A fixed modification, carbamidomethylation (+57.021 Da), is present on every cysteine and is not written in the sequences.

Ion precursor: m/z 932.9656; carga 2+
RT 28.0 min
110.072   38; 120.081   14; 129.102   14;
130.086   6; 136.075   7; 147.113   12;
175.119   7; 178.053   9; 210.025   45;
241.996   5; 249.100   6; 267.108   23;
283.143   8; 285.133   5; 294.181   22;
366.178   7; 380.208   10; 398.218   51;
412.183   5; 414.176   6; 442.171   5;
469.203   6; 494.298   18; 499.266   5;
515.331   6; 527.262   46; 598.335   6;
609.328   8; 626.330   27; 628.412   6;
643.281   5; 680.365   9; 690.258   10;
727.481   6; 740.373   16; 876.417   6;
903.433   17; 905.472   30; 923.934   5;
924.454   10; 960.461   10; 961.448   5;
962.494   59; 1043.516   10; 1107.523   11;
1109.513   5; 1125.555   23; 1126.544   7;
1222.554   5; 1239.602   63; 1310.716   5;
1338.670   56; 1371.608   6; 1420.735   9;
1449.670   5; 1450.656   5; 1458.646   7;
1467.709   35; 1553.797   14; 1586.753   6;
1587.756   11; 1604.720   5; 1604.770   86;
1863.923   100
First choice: LFHEVNYGPQADSLFK
Chance of being right: 99%
Molecular formula: C87H125N21O25
Mass error: +0.6 ppm
Matched intensity: 70%
Backbone bonds with an ion: 13 of 15
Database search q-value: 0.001
Protein: Uncharacterized protein (ACA1_355970, L8H9Y4)
Position in protein: 181-196
Protein's organism: Acanthamoeba castellanii
Termini: one end was not made by the enzyme
Peak assignments:
110.072   38 [Imm-H]; 120.081   14 [Imm-F]; 129.102   14 [y1-H2O];
130.086   6 [y1-NH3]; 136.075   7 [Imm-Y]; 147.113   12 [y1];
175.119   7 [?]; 178.053   9 [?]; 210.025   45 [?];
241.996   5 [?]; 249.100   6 [int HE-H2O]; 267.108   23 [int HE];
283.143   8 [?]; 285.133   5 [int FH]; 294.181   22 [y2];
366.178   7 [int HEV]; 380.208   10 [b3-H2O]; 398.218   51 [b3];
412.183   5 [int PQAD]; 414.176   6 [int FHE]; 442.171   5 [?];
469.203   6 [?]; 494.298   18 [y4]; 499.266   5 [a4];
515.331   6 [?]; 527.262   46 [b4]; 598.335   6 [a5];
609.328   8 [y5]; 626.330   27 [b5]; 628.412   6 [?];
643.281   5 [?]; 680.365   9 [y6]; 690.258   10 [?];
727.481   6 [?]; 740.373   16 [b6]; 876.417   6 [y15++];
903.433   17 [b7]; 905.472   30 [y8]; 923.934   5 [?];
924.454   10 [p-NH3++]; 960.461   10 [b8]; 961.448   5 [?];
962.494   59 [y9]; 1043.516   10 [?]; 1107.523   11 [?];
1109.513   5 [?]; 1125.555   23 [y10]; 1126.544   7 [?];
1222.554   5 [?]; 1239.602   63 [y11]; 1310.716   5 [?];
1338.670   56 [y12]; 1371.608   6 [?]; 1420.735   9 [?];
1449.670   5 [?]; 1450.656   5 [?]; 1458.646   7 [?];
1467.709   35 [y13]; 1553.797   14 [?]; 1586.753   6 [y14-H2O];
1587.756   11 [y14-NH3]; 1604.720   5 [?]; 1604.770   86 [y14];
1863.923   100 [?]

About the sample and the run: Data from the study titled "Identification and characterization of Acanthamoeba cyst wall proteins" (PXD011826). The sample material stems from Acanthamoeba castellanii str. Neff. Cysts bead-beaten, cyst walls purified on Percoll gradient and membrane filtration, reduced, alkylated, trypsin or chymotrypsin digestion; C18 nanoUPLC, 2-40% ACN gradient 40 or 90 min, Q Exactive or Q Exactive HF, data-dependent. Sample conditions: strain: Neff; material: purified mature cyst walls. Protease used: trypsin.